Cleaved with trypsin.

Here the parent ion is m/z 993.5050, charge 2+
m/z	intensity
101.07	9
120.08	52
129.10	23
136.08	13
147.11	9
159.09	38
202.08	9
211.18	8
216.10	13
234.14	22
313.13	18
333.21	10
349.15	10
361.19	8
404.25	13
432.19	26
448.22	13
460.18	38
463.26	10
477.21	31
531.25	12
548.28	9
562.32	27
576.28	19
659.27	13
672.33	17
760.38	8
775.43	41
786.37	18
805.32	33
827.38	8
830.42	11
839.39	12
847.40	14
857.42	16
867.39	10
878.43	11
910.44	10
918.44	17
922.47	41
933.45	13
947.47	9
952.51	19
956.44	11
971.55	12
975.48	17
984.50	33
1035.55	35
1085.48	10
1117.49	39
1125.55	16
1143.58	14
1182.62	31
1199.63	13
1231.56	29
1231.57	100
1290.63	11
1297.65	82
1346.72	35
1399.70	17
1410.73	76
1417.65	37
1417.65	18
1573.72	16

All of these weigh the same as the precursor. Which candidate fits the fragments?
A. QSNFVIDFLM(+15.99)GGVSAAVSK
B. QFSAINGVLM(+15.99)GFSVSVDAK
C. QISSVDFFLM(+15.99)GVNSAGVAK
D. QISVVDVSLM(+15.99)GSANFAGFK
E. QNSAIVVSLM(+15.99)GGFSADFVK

(A)

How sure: confident
Peak identities: a1 (101.07), imm. F (120.08), y1-H2O (129.10), y1 (147.11), int SN (202.08), b2 (216.10), y2 (234.14), y3 (333.21), int SNF (349.15), int NFV (361.19), y4 (404.25), int SNFV (448.22), b4-NH3 (460.18), b4 (477.21), a5 (548.28), y6 (562.32), b5 (576.28), b6-NH3 (672.33), y9 (775.43), b7-H2O (786.37), y10 (922.47), b8-H2O (933.45), parent-H2O^2 (984.50), y11 (1035.55), y12 (1182.62), y13 (1297.65), y14 (1410.73)